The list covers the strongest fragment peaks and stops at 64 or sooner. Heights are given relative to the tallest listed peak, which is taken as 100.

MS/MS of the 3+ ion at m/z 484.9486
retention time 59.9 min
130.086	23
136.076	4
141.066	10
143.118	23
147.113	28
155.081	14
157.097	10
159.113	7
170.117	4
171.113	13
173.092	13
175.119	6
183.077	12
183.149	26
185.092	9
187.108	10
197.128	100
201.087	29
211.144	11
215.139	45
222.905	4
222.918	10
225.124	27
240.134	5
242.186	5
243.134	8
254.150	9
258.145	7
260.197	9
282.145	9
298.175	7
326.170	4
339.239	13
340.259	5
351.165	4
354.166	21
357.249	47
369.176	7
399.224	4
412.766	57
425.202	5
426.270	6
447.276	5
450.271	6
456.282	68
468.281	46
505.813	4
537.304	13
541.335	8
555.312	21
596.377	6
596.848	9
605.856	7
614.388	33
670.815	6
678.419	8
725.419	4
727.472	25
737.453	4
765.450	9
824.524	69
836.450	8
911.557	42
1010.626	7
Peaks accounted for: 147.113 (y1), 260.197 (y2), 357.249 (y3), 614.388 (y5), 727.472 (y6), 824.524 (y7), 412.766 (y7²⁺), 911.557 (y8), 456.282 (y8²⁺), 1010.626 (y9), 505.813 (y9²⁺), 541.335 (y10²⁺), 605.856 (y11²⁺), 243.134 (b2), 130.086 (y1-NH3), 242.186 (y2-H2O), 339.239 (y3-H2O), 468.281 (y4-H2O), 596.377 (y5-H2O), 447.276 (y8-H2O²⁺), 596.848 (y11-H2O²⁺), 225.124 (b2-H2O), 354.166 (b3-H2O), 425.202 (b4-H2O), 215.139 (a2), 143.118 (internal AV-CO), 157.097 (internal SP-CO), 159.113 (internal VS-CO), 171.113 (internal AV), 173.092 (internal EA-CO), 183.077 (internal EA-H2O), 183.149 (internal PI-CO), 185.092 (internal SP), 187.108 (internal VS), 201.087 (internal EA), 211.144 (internal PI), 240.134 (internal KE-H2O), 258.145 (internal KE), 298.175 (internal SPI), 426.270 (internal SPIK), 678.419 (internal PIKEPL)
Likeliest peptide: ELEAVSPIKEPLK (confidence 99%)
PTMs: none
Chemical formula: C66H113N15O21
Monoisotopic mass: 1451.8235 Da
Error: +0.3 ppm
Intensity explained: 75%
Measured neutral mass: 1451.824 Da

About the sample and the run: The sample was sourced from Cajanus cajan. Experimental condition: material: leaf. Protease used: trypsin. Instrument = Q Exactive HF.